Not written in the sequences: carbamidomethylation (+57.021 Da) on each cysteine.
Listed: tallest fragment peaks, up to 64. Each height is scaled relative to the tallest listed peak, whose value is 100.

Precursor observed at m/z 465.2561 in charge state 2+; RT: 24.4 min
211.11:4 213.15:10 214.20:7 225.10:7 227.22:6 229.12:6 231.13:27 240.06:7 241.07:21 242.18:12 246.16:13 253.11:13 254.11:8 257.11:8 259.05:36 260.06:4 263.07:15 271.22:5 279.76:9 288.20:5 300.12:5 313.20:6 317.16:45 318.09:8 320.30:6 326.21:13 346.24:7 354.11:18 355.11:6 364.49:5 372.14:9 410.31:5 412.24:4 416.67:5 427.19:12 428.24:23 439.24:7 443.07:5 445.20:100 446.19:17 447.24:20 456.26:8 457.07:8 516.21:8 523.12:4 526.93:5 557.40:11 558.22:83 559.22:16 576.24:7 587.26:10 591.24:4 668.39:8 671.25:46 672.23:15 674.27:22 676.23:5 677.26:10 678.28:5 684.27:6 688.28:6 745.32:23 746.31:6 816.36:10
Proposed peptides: {"EEIIQAAR": "very strong"}
Modified residues: none | Error: -0.2 ppm | Source protein: ATP synthase subunit b (atpF, P37814) | Protein positions: 98-105 | Species: Bacillus subtilis | Measured neutral mass: 928.498 Da
Annotated peaks:
211.11 4 n/a
213.15 10 n/a
214.20 7 n/a
225.10 7 n/a
227.22 6 n/a
229.12 6 y2-NH3
231.13 27 a2
240.06 7 n/a
241.07 21 b2-H2O
242.18 12 n/a
246.16 13 y2
253.11 13 n/a
254.11 8 n/a
257.11 8 n/a
259.05 36 b2
260.06 4 n/a
263.07 15 n/a
271.22 5 n/a
279.76 9 y5 2+
288.20 5 n/a
300.12 5 y3-NH3
313.20 6 n/a
317.16 45 y3
318.09 8 n/a
320.30 6 n/a
326.21 13 n/a
346.24 7 n/a
354.11 18 b3-H2O
355.11 6 n/a
364.49 5 n/a
372.14 9 b3
410.31 5 n/a
412.24 4 n/a
416.67 5 n/a
427.19 12 n/a
428.24 23 n/a
439.24 7 n/a
443.07 5 n/a
445.20 100 y4
446.19 17 y4 isotope
447.24 20 n/a
456.26 8 precursor-H2O 2+
457.07 8 n/a
516.21 8 n/a
523.12 4 n/a
526.93 5 n/a
557.40 11 n/a
558.22 83 y5
559.22 16 y5 isotope
576.24 7 n/a
587.26 10 n/a
591.24 4 n/a
668.39 8 n/a
671.25 46 y6
672.23 15 y6 isotope
674.27 22 n/a
676.23 5 n/a
677.26 10 n/a
678.28 5 n/a
684.27 6 b6
688.28 6 n/a
745.32 23 n/a
746.31 6 n/a
816.36 10 n/a

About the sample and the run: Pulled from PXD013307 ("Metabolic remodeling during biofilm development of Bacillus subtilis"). The sample is from Bacillus subtilis subsp. subtilis NCIB 3610 = ATCC 6051 = DSM 10. Experimental condition: strain: NCIB 3610; material: pellicle biofilm cells; time: 28 h. Cleavage enzyme: trypsin. The experiment used HCD for fragmentation. Fragments were measured at unit resolution, so match them within 0.5 m/z.